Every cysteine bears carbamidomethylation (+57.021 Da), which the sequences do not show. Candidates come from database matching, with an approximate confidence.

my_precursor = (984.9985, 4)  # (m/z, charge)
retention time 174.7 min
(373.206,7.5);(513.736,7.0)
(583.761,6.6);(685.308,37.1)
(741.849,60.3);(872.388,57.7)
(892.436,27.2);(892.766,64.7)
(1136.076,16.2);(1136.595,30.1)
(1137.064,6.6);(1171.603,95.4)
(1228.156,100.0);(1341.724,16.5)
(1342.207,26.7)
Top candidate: SYEHALGNPGASANIIANTEIQVGEEKVDVKDITPEK
Estimated confidence: 60%
Observed mass: 3935.965 Da
Ion assignments: 373.206 y3, 513.736 b10++, 583.761 b12-H2O++, 685.308 b14++, 741.849 b15++, 872.388 b8, 1136.076 y20++, 1171.603 y21++, 1228.156 y22++, 1341.724 y24++

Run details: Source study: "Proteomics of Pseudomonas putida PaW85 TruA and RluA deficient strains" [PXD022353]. Species: Pseudomonas putida KT2440. Sample conditions: strain: PaW85 (KT2440 isogenic); material: whole cells; genotype: truA deletion; medium: M9 glucose + casamino acids; time: mid-log phase. Enzymatic digestion was performed using trypsin. Run on LTQ Orbitrap XL.